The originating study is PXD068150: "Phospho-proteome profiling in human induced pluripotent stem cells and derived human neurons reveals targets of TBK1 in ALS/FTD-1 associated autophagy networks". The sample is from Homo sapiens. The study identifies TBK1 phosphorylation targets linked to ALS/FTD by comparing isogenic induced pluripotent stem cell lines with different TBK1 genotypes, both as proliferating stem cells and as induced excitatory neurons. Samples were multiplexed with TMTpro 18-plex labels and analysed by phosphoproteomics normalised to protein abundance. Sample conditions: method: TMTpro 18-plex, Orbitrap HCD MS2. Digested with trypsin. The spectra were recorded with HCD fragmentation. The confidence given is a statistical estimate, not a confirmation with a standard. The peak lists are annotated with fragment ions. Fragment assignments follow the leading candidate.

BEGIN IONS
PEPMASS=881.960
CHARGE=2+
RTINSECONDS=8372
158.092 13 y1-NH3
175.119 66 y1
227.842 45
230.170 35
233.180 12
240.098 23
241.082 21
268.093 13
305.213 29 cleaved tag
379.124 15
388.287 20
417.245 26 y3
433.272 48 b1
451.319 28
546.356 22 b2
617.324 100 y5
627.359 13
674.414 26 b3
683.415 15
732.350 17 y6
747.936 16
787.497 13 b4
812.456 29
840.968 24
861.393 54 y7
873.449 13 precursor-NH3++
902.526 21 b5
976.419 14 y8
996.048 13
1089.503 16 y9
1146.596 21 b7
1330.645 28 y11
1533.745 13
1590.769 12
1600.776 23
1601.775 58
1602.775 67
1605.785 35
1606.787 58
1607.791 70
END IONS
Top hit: (+304.21)-QLQLDEDAELER [0.99]
Modified residues: a TMTpro tag on the N-terminus; Theoretical neutral mass: 1761.9069 Da; Matched intensity: 45%; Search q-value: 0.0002; Taxon: Homo sapiens; Observed mass: 1761.905 Da; Order not shown by the fragments: A8-E9, L10-E11